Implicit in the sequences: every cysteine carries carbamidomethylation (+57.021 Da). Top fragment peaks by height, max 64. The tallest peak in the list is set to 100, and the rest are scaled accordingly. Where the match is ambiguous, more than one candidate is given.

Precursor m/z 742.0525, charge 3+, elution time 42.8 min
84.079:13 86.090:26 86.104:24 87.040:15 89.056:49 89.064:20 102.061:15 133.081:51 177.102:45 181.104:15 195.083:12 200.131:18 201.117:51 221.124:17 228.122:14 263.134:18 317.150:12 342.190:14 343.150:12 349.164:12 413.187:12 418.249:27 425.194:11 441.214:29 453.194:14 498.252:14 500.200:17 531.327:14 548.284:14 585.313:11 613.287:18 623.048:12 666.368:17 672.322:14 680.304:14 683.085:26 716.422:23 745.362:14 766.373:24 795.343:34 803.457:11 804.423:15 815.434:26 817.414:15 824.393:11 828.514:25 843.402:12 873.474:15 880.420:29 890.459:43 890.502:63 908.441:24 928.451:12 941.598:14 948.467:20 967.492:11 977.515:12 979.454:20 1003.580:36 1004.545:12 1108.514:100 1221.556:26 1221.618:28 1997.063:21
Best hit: DLNLSN(+0.98)HIAEILSSNAISALK (confidence 80%); or DLN(+0.98)LSNHIAEILSSNAISALK (confidence 5%); or something unlisted (confidence 15%)
Labelled peaks (top candidate): {"b10": 1108.514, "y9": 890.502, "a2": 201.117, "b8-H2O": 890.459, "y10": 1003.580, "b7": 795.343, "b11": 1221.618, "y4": 418.249, "b8": 908.441, "y7": 716.422, "b9": 979.454, "y9-NH3": 873.474, "y5": 531.327, "imm K-NH3": 84.079, "b3": 343.150, "y8": 803.457}

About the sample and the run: Sample conditions: organism: Helicobacter pylori. The protease used was trypsin.